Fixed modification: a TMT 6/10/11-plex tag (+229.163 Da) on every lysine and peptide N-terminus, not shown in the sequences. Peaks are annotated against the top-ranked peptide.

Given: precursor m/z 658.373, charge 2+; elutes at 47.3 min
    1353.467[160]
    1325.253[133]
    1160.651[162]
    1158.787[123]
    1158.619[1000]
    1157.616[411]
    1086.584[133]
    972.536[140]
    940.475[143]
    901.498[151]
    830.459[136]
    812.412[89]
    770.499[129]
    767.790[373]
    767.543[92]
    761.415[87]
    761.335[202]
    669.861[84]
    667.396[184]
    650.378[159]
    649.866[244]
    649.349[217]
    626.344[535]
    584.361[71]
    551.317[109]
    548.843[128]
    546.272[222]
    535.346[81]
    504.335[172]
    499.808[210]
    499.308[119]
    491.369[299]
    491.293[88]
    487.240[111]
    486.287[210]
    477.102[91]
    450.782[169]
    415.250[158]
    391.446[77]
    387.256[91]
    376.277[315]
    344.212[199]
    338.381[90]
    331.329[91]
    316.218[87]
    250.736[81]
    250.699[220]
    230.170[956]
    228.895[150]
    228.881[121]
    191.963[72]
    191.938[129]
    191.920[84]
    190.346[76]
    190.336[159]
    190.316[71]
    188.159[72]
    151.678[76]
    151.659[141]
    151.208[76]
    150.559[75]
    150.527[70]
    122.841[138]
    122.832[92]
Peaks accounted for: 376.277 y1+, 504.335 y2+, 667.396 y3+, 830.459 y4+, 901.498 y5+, 972.536 y6+, 344.212 b1+, 415.250 b2+, 486.287 b3+, 649.349 b4+, 812.412 b5+, 940.475 b6+, 316.218 a1+, 387.256 a2+, 649.866 precursor-NH3++, 230.170 intact tag
Plausible peptides:
- NAAYYQK 0.99
Modifications: only the fixed ones
Chemical formula: C55[13C]8H96N12[15N]2O16
Calculated mass: 1314.7338 Da
Intensity explained: 31%
Cleavages seen: 6 of 6
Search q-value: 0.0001
Precursor neutral mass: 1314.731 Da
Stretches of unproven order: none

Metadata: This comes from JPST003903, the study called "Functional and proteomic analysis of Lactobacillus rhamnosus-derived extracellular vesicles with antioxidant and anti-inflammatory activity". The sample was obtained from Lacticaseibacillus rhamnosus. Sample details: strain: BS-Pro-8 (KCTC 15876BP); material: bacterial vesicles (extracellular vesicles and cell-derived vesicles, pooled); method: TMT 6-plex, nano-LC C18, Orbitrap Exploris 480; tmt channels: extracellular vesicles and cell-derived vesicles. Digestion enzyme: trypsin. For these spectra the fragmentation method was HCD.